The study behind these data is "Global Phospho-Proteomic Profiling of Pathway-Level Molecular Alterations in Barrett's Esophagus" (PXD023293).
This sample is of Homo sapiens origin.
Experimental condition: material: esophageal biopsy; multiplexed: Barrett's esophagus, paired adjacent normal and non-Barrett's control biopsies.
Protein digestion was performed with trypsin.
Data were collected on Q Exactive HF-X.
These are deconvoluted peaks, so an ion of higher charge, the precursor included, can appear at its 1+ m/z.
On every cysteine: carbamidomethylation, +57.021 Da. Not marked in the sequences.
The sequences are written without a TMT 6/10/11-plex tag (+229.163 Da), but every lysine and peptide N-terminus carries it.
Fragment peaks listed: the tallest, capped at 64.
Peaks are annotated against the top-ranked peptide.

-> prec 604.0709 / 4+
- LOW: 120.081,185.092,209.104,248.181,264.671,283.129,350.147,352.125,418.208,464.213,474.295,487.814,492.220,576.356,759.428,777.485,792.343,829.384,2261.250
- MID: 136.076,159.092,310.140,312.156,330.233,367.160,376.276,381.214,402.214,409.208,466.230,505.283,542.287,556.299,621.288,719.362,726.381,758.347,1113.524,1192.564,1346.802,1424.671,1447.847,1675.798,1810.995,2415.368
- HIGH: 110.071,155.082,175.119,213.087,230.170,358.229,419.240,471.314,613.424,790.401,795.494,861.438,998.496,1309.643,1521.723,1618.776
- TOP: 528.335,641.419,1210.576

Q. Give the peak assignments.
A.
- y1, 175.119
- y3, 419.240
- y4, 556.299
- y5, 719.362
- y6, 790.401
- y7, 861.438
- y8, 998.496
- y9, 1113.524
- y10, 1210.576
- y11, 1309.643
- y12, 1424.671
- y13, 1521.723
- y14, 1618.776
- y15, 1675.798
- b1, 358.229
- b2, 471.314
- b3, 528.335
- b4, 641.419
- b6, 795.494
- y3-NH3, 402.214
- y10-H2O, 1192.564
- b6-H2O, 777.485
- a1, 330.233
- a4, 613.424
- internal PG, 155.082
- internal PD-CO, 185.092
- internal HA, 209.104
- internal PD, 213.087
- internal PPD, 310.140
- internal PDV, 312.156
- internal PDH, 350.147
- internal GPPD, 367.160
- internal PPDV, 409.208
- internal PGPPD, 464.213
- internal PDHAA, 492.220
- internal PPDVPD, 621.288
- imm H, 110.071
- imm F, 120.081
- imm Y, 136.076
- intact tag, 230.170

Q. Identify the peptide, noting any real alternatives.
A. QLGLPGPPDVPDHAAYHPFR
Probability: 99%

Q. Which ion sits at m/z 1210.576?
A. m/z 1210.576 is due to y10, that is, the last 10 residues (PDHAAYHPFR), charge 1+.